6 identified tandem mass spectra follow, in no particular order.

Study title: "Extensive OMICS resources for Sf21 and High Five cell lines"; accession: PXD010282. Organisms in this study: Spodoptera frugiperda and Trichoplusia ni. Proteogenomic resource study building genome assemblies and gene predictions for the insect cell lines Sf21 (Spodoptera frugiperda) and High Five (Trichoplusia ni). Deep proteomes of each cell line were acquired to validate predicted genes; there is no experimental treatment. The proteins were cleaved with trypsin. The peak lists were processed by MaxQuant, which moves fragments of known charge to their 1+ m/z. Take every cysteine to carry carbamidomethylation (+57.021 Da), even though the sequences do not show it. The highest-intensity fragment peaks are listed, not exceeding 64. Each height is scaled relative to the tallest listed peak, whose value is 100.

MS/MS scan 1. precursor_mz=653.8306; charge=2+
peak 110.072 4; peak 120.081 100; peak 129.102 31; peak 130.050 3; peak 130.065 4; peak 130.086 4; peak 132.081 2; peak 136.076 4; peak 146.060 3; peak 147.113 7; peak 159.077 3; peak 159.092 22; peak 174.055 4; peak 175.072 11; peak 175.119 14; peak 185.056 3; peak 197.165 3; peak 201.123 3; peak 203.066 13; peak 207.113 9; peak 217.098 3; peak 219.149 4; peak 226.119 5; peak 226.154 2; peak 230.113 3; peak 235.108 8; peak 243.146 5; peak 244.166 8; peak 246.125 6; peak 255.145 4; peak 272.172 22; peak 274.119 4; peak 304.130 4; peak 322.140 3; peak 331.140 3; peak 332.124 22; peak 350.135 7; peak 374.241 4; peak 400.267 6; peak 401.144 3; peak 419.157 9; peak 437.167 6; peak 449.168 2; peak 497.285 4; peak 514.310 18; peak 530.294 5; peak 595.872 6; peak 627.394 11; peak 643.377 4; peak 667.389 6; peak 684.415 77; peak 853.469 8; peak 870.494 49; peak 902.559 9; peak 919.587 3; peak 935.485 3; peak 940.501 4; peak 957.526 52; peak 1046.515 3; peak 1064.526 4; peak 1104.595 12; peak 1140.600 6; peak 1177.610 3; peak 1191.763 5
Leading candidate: DSFSWGINKPR
Reliability: 0.99
Annotated peaks:
peak 110.072 4 "unassigned"; peak 120.081 100 "imm. F"; peak 129.102 31 "unassigned"; peak 130.050 3 "unassigned"; peak 130.065 4 "unassigned"; peak 130.086 4 "unassigned"; peak 132.081 2 "unassigned"; peak 136.076 4 "unassigned"; peak 146.060 3 "unassigned"; peak 147.113 7 "unassigned"; peak 159.077 3 "unassigned"; peak 159.092 22 "imm. W"; peak 174.055 4 "unassigned"; peak 175.072 11 "a2"; peak 175.119 14 "y1"; peak 185.056 3 "b2-H2O"; peak 197.165 3 "unassigned"; peak 201.123 3 "unassigned"; peak 203.066 13 "b2"; peak 207.113 9 "internal-SF-CO"; peak 217.098 3 "internal-SF-H2O"; peak 219.149 4 "unassigned"; peak 226.119 5 "unassigned"; peak 226.154 2 "internal-KP"; peak 230.113 3 "unassigned"; peak 235.108 8 "internal-SF"; peak 243.146 5 "internal-NK"; peak 244.166 8 "unassigned"; peak 246.125 6 "internal-SW-CO"; peak 255.145 4 "y2-NH3"; peak 272.172 22 "y2"; peak 274.119 4 "internal-SW"; peak 304.130 4 "unassigned"; peak 322.140 3 "a3"; peak 331.140 3 "internal-SWG"; peak 332.124 22 "b3-H2O"; peak 350.135 7 "b3"; peak 374.241 4 "unassigned"; peak 400.267 6 "y3"; peak 401.144 3 "unassigned"; peak 419.157 9 "b4-H2O"; peak 437.167 6 "b4"; peak 449.168 2 "unassigned"; peak 497.285 4 "y4-NH3"; peak 514.310 18 "y4"; peak 530.294 5 "unassigned"; peak 595.872 6 "unassigned"; peak 627.394 11 "y5"; peak 643.377 4 "unassigned"; peak 667.389 6 "y6-NH3"; peak 684.415 77 "y6"; peak 853.469 8 "y7-NH3"; peak 870.494 49 "y7"; peak 902.559 9 "unassigned"; peak 919.587 3 "unassigned"; peak 935.485 3 "unassigned"; peak 940.501 4 "y8-NH3"; peak 957.526 52 "y8"; peak 1046.515 3 "unassigned"; peak 1064.526 4 "unassigned"; peak 1104.595 12 "y9"; peak 1140.600 6 "unassigned"; peak 1177.610 3 "unassigned"; peak 1191.763 5 "unassigned"

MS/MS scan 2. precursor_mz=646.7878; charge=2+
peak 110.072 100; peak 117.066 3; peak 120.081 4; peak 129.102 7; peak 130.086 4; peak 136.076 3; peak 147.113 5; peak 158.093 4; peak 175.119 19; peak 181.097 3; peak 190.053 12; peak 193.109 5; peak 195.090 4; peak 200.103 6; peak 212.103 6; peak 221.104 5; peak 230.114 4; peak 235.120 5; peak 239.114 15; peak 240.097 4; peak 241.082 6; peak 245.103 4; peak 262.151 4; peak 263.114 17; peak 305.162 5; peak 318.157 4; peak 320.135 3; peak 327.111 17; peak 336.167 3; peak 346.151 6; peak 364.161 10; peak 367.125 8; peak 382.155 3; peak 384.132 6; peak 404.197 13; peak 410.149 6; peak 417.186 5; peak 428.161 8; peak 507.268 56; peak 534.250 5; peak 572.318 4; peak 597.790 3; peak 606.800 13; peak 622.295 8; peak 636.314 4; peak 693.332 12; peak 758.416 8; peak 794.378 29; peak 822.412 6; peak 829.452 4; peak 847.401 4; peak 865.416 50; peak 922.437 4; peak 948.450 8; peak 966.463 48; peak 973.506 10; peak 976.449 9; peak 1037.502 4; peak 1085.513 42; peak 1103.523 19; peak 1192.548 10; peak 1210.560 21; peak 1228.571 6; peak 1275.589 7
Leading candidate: (ac)-M(ox)HTATADGQFR
Reliability: 0.99
Annotated peaks:
peak 110.072 100 "imm. H"; peak 117.066 3 "unassigned"; peak 120.081 4 "imm. F"; peak 129.102 7 "unassigned"; peak 130.086 4 "unassigned"; peak 136.076 3 "unassigned"; peak 147.113 5 "unassigned"; peak 158.093 4 "y1-NH3"; peak 175.119 19 "y1"; peak 181.097 3 "unassigned"; peak 190.053 12 "b1"; peak 193.109 5 "unassigned"; peak 195.090 4 "unassigned"; peak 200.103 6 "unassigned"; peak 212.103 6 "unassigned"; peak 221.104 5 "internal-HT-H2O"; peak 230.114 4 "unassigned"; peak 235.120 5 "unassigned"; peak 239.114 15 "internal-HT"; peak 240.097 4 "unassigned"; peak 241.082 6 "unassigned"; peak 245.103 4 "unassigned"; peak 262.151 4 "unassigned"; peak 263.114 17 "b2-CH4SO"; peak 305.162 5 "y2-NH3"; peak 318.157 4 "unassigned"; peak 320.135 3 "unassigned"; peak 327.111 17 "b2"; peak 336.167 3 "unassigned"; peak 346.151 6 "unassigned"; peak 364.161 10 "b3-CH4SO"; peak 367.125 8 "unassigned"; peak 382.155 3 "unassigned"; peak 384.132 6 "unassigned"; peak 404.197 13 "unassigned"; peak 410.149 6 "b3-H2O"; peak 417.186 5 "unassigned"; peak 428.161 8 "b3"; peak 507.268 56 "y4"; peak 534.250 5 "unassigned"; peak 572.318 4 "unassigned"; peak 597.790 3 "unassigned"; peak 606.800 13 "unassigned"; peak 622.295 8 "y5"; peak 636.314 4 "unassigned"; peak 693.332 12 "y6"; peak 758.416 8 "unassigned"; peak 794.378 29 "y7"; peak 822.412 6 "unassigned"; peak 829.452 4 "unassigned"; peak 847.401 4 "y8-H2O"; peak 865.416 50 "y8"; peak 922.437 4 "unassigned"; peak 948.450 8 "y9-H2O"; peak 966.463 48 "y9"; peak 973.506 10 "unassigned"; peak 976.449 9 "unassigned"; peak 1037.502 4 "unassigned"; peak 1085.513 42 "y10-H2O"; peak 1103.523 19 "y10"; peak 1192.548 10 "unassigned"; peak 1210.560 21 "unassigned"; peak 1228.571 6 "unassigned"; peak 1275.589 7 "unassigned"

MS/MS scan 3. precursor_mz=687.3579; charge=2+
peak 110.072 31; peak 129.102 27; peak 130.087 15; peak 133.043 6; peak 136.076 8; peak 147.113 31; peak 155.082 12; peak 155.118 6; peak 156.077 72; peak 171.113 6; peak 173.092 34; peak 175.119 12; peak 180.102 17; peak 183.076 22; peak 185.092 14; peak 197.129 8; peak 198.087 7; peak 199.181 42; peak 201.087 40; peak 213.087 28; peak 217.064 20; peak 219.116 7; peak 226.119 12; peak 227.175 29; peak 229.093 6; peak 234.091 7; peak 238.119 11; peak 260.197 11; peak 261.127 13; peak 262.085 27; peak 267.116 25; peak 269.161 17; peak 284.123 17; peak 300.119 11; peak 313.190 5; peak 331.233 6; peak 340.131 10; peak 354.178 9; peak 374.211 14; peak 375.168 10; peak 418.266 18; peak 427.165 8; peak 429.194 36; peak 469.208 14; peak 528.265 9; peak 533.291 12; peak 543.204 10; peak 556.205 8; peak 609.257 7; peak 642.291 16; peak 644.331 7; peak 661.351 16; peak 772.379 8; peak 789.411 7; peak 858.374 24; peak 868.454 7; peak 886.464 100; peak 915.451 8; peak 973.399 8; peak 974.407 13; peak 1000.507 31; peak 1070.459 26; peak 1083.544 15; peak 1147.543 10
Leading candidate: ILM(ox)NPQQDSALK
Reliability: 0.99
Annotated peaks:
peak 110.072 31 "unassigned"; peak 129.102 27 "y1-H2O"; peak 130.087 15 "y1-NH3"; peak 133.043 6 "unassigned"; peak 136.076 8 "unassigned"; peak 147.113 31 "y1"; peak 155.082 12 "unassigned"; peak 155.118 6 "unassigned"; peak 156.077 72 "unassigned"; peak 171.113 6 "unassigned"; peak 173.092 34 "unassigned"; peak 175.119 12 "unassigned"; peak 180.102 17 "unassigned"; peak 183.076 22 "unassigned"; peak 185.092 14 "unassigned"; peak 197.129 8 "unassigned"; peak 198.087 7 "unassigned"; peak 199.181 42 "a2"; peak 201.087 40 "unassigned"; peak 213.087 28 "unassigned"; peak 217.064 20 "unassigned"; peak 219.116 7 "unassigned"; peak 226.119 12 "unassigned"; peak 227.175 29 "b2"; peak 229.093 6 "unassigned"; peak 234.091 7 "unassigned"; peak 238.119 11 "unassigned"; peak 260.197 11 "y2"; peak 261.127 13 "unassigned"; peak 262.085 27 "unassigned"; peak 267.116 25 "unassigned"; peak 269.161 17 "unassigned"; peak 284.123 17 "unassigned"; peak 300.119 11 "unassigned"; peak 313.190 5 "unassigned"; peak 331.233 6 "y3"; peak 340.131 10 "unassigned"; peak 354.178 9 "internal-PQQ"; peak 374.211 14 "b3"; peak 375.168 10 "internal-LM(ox)N"; peak 418.266 18 "y4"; peak 427.165 8 "unassigned"; peak 429.194 36 "unassigned"; peak 469.208 14 "internal-PQQD"; peak 528.265 9 "unassigned"; peak 533.291 12 "y5"; peak 543.204 10 "unassigned"; peak 556.205 8 "unassigned"; peak 609.257 7 "unassigned"; peak 642.291 16 "unassigned"; peak 644.331 7 "y6-NH3"; peak 661.351 16 "y6"; peak 772.379 8 "y7-NH3"; peak 789.411 7 "y7"; peak 858.374 24 "unassigned"; peak 868.454 7 "y8-H2O"; peak 886.464 100 "y8"; peak 915.451 8 "unassigned"; peak 973.399 8 "unassigned"; peak 974.407 13 "unassigned"; peak 1000.507 31 "y9"; peak 1070.459 26 "unassigned"; peak 1083.544 15 "y10-CH4SO"; peak 1147.543 10 "y10"

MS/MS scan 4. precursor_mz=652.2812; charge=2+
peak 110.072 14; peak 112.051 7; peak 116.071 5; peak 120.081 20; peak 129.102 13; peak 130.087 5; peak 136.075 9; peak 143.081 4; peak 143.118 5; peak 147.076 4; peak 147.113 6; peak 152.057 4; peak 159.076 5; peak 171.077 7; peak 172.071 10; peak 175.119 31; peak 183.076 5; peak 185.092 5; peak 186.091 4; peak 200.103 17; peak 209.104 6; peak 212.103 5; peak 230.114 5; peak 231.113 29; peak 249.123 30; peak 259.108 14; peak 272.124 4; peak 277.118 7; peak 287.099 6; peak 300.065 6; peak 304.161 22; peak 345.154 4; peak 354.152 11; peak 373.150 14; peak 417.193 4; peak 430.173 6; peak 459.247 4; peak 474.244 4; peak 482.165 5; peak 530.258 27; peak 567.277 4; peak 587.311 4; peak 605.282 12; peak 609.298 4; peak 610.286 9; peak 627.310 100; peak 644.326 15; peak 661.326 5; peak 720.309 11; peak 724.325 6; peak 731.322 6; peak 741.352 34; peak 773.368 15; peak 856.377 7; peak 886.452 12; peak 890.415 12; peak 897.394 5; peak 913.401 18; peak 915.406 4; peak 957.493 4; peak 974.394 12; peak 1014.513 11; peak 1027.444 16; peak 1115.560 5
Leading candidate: EFNGDNPPEER
Reliability: 0.99
Annotated peaks:
peak 110.072 14 "unassigned"; peak 112.051 7 "unassigned"; peak 116.071 5 "unassigned"; peak 120.081 20 "imm. F"; peak 129.102 13 "unassigned"; peak 130.087 5 "unassigned"; peak 136.075 9 "unassigned"; peak 143.081 4 "unassigned"; peak 143.118 5 "unassigned"; peak 147.076 4 "unassigned"; peak 147.113 6 "unassigned"; peak 152.057 4 "unassigned"; peak 159.076 5 "unassigned"; peak 171.077 7 "unassigned"; peak 172.071 10 "internal-NG"; peak 175.119 31 "y1"; peak 183.076 5 "unassigned"; peak 185.092 5 "unassigned"; peak 186.091 4 "unassigned"; peak 200.103 17 "unassigned"; peak 209.104 6 "unassigned"; peak 212.103 5 "internal-NP"; peak 230.114 5 "unassigned"; peak 231.113 29 "unassigned"; peak 249.123 30 "a2"; peak 259.108 14 "b2-H2O"; peak 272.124 4 "unassigned"; peak 277.118 7 "b2"; peak 287.099 6 "internal-NGD"; peak 300.065 6 "unassigned"; peak 304.161 22 "y2"; peak 345.154 4 "unassigned"; peak 354.152 11 "unassigned"; peak 373.150 14 "b3-H2O"; peak 417.193 4 "unassigned"; peak 430.173 6 "b4-H2O"; peak 459.247 4 "unassigned"; peak 474.244 4 "unassigned"; peak 482.165 5 "unassigned"; peak 530.258 27 "y4"; peak 567.277 4 "unassigned"; peak 587.311 4 "unassigned"; peak 605.282 12 "unassigned"; peak 609.298 4 "y5-H2O"; peak 610.286 9 "y5-NH3"; peak 627.310 100 "y5"; peak 644.326 15 "unassigned"; peak 661.326 5 "unassigned"; peak 720.309 11 "unassigned"; peak 724.325 6 "y6-NH3"; peak 731.322 6 "unassigned"; peak 741.352 34 "y6"; peak 773.368 15 "unassigned"; peak 856.377 7 "y7"; peak 886.452 12 "unassigned"; peak 890.415 12 "unassigned"; peak 897.394 5 "unassigned"; peak 913.401 18 "y8"; peak 915.406 4 "unassigned"; peak 957.493 4 "unassigned"; peak 974.394 12 "unassigned"; peak 1014.513 11 "unassigned"; peak 1027.444 16 "y9"; peak 1115.560 5 "unassigned"

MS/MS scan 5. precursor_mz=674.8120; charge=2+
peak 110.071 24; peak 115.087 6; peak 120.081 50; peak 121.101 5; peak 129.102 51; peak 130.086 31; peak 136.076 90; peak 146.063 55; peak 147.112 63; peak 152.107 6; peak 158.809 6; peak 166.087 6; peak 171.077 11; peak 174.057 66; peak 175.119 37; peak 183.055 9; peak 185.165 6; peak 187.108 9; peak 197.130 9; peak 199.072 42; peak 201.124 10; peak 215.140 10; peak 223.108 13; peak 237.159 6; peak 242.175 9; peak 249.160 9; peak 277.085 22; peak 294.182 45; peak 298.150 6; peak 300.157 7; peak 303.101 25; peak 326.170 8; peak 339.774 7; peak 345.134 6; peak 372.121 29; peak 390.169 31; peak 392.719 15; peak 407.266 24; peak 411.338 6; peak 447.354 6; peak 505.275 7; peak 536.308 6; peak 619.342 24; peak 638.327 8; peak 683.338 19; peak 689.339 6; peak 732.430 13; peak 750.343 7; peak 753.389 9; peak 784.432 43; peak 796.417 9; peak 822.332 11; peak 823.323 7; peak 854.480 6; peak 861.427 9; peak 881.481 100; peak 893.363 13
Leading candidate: (ac)-MESYIM(ox)ELFK
Reliability: 0.99
Annotated peaks:
peak 110.071 24 "unassigned"; peak 115.087 6 "unassigned"; peak 120.081 50 "imm. F"; peak 121.101 5 "unassigned"; peak 129.102 51 "y1-H2O"; peak 130.086 31 "y1-NH3"; peak 136.076 90 "imm. Y"; peak 146.063 55 "a1"; peak 147.112 63 "y1"; peak 152.107 6 "unassigned"; peak 158.809 6 "unassigned"; peak 166.087 6 "unassigned"; peak 171.077 11 "unassigned"; peak 174.057 66 "b1"; peak 175.119 37 "unassigned"; peak 183.055 9 "unassigned"; peak 185.165 6 "unassigned"; peak 187.108 9 "unassigned"; peak 197.130 9 "unassigned"; peak 199.072 42 "unassigned"; peak 201.124 10 "unassigned"; peak 215.140 10 "unassigned"; peak 223.108 13 "unassigned"; peak 237.159 6 "unassigned"; peak 242.175 9 "unassigned"; peak 249.160 9 "unassigned"; peak 277.085 22 "internal-M(ox)E"; peak 294.182 45 "y2"; peak 298.150 6 "unassigned"; peak 300.157 7 "unassigned"; peak 303.101 25 "b2"; peak 326.170 8 "unassigned"; peak 339.774 7 "unassigned"; peak 345.134 6 "unassigned"; peak 372.121 29 "b3-H2O"; peak 390.169 31 "internal-IM(ox)E"; peak 392.719 15 "unassigned"; peak 407.266 24 "y3"; peak 411.338 6 "unassigned"; peak 447.354 6 "unassigned"; peak 505.275 7 "unassigned"; peak 536.308 6 "y4"; peak 619.342 24 "y5-CH4SO"; peak 638.327 8 "unassigned"; peak 683.338 19 "y5"; peak 689.339 6 "unassigned"; peak 732.430 13 "y6-CH4SO"; peak 750.343 7 "unassigned"; peak 753.389 9 "unassigned"; peak 784.432 43 "unassigned"; peak 796.417 9 "y6"; peak 822.332 11 "unassigned"; peak 823.323 7 "unassigned"; peak 854.480 6 "unassigned"; peak 861.427 9 "unassigned"; peak 881.481 100 "unassigned"; peak 893.363 13 "unassigned"

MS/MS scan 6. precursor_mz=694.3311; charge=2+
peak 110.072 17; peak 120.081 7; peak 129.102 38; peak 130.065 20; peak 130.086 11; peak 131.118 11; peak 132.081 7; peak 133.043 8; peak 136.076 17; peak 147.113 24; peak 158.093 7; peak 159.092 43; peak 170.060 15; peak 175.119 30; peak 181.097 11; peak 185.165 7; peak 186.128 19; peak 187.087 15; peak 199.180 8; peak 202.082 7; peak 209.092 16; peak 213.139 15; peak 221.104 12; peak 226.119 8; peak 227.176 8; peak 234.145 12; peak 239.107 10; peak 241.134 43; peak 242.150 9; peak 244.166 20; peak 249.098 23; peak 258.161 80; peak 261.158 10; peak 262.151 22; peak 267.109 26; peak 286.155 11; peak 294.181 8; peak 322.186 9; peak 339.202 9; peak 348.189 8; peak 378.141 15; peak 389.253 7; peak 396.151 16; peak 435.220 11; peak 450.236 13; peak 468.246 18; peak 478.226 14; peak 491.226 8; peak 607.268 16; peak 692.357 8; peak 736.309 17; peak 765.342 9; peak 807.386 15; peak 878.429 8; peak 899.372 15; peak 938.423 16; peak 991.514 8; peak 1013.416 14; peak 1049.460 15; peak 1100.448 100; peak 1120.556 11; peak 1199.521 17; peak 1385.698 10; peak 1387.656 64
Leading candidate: (pyro)-QPIQMDSTDNKK
Reliability: 0.90
Annotated peaks:
peak 110.072 17 "unassigned"; peak 120.081 7 "unassigned"; peak 129.102 38 "y1-H2O"; peak 130.065 20 "unassigned"; peak 130.086 11 "y1-NH3"; peak 131.118 11 "unassigned"; peak 132.081 7 "unassigned"; peak 133.043 8 "unassigned"; peak 136.076 17 "unassigned"; peak 147.113 24 "y1"; peak 158.093 7 "unassigned"; peak 159.092 43 "unassigned"; peak 170.060 15 "unassigned"; peak 175.119 30 "unassigned"; peak 181.097 11 "a2"; peak 185.165 7 "unassigned"; peak 186.128 19 "unassigned"; peak 187.087 15 "unassigned"; peak 199.180 8 "unassigned"; peak 202.082 7 "unassigned"; peak 209.092 16 "b2"; peak 213.139 15 "unassigned"; peak 221.104 12 "unassigned"; peak 226.119 8 "unassigned"; peak 227.176 8 "unassigned"; peak 234.145 12 "unassigned"; peak 239.107 10 "unassigned"; peak 241.134 43 "unassigned"; peak 242.150 9 "unassigned"; peak 244.166 20 "unassigned"; peak 249.098 23 "unassigned"; peak 258.161 80 "unassigned"; peak 261.158 10 "unassigned"; peak 262.151 22 "unassigned"; peak 267.109 26 "unassigned"; peak 286.155 11 "unassigned"; peak 294.181 8 "a3"; peak 322.186 9 "unassigned"; peak 339.202 9 "unassigned"; peak 348.189 8 "unassigned"; peak 378.141 15 "unassigned"; peak 389.253 7 "y3"; peak 396.151 16 "unassigned"; peak 435.220 11 "unassigned"; peak 450.236 13 "b4"; peak 468.246 18 "unassigned"; peak 478.226 14 "unassigned"; peak 491.226 8 "unassigned"; peak 607.268 16 "unassigned"; peak 692.357 8 "y6"; peak 736.309 17 "unassigned"; peak 765.342 9 "unassigned"; peak 807.386 15 "y7"; peak 878.429 8 "unassigned"; peak 899.372 15 "unassigned"; peak 938.423 16 "y8"; peak 991.514 8 "unassigned"; peak 1013.416 14 "unassigned"; peak 1049.460 15 "y9-NH3"; peak 1100.448 100 "unassigned"; peak 1120.556 11 "unassigned"; peak 1199.521 17 "unassigned"; peak 1385.698 10 "unassigned"; peak 1387.656 64 "precursor"
Probable co-eluting peptide: EHELIEMSSSPK, charge 2, m/z 693.83; its peaks: 244.17 -> y2, 267.11 -> b2, 396.15 -> b3, 765.34 -> y7, 878.43 -> y8, 991.51 -> y9, 1120.56 -> y10